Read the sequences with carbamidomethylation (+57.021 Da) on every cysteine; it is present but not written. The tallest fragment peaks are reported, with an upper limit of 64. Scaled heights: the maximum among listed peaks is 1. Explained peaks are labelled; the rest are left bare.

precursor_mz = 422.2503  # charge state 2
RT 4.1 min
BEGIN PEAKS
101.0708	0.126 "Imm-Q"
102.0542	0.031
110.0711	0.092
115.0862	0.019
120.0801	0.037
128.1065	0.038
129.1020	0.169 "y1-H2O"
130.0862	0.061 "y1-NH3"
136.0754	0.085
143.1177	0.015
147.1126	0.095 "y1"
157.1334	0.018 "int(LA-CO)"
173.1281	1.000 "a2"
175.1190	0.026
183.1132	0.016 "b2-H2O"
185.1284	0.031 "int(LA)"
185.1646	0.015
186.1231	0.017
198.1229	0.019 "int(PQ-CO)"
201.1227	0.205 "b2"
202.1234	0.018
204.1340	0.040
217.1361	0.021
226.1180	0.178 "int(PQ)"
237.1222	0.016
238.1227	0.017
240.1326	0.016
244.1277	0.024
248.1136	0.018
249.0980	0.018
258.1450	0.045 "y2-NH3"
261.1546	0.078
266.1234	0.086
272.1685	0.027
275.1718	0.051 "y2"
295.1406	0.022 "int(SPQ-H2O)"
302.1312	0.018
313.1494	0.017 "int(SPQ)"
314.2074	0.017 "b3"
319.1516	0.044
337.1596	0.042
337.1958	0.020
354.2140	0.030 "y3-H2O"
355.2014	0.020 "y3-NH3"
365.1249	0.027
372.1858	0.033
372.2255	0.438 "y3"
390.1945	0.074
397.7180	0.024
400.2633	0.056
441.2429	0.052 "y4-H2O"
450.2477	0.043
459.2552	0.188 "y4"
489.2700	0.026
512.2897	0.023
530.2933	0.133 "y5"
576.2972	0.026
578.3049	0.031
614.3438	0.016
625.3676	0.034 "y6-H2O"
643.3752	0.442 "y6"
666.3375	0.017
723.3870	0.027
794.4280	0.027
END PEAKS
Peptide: TVLASPQK
Estimated probability: 0.99
Monoisotopic mass: 842.4862 Da; Mass error: -0.1 ppm; Backbone bonds with an ion: 6 of 7; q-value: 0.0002

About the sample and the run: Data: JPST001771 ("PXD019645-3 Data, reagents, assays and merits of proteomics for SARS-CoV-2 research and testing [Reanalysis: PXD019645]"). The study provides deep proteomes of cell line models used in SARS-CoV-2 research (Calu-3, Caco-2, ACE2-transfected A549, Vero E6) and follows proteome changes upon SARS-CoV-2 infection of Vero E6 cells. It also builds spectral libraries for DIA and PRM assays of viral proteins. Sample conditions: material: cells. The protease used was trypsin. Recorded on Orbitrap Fusion Lumos.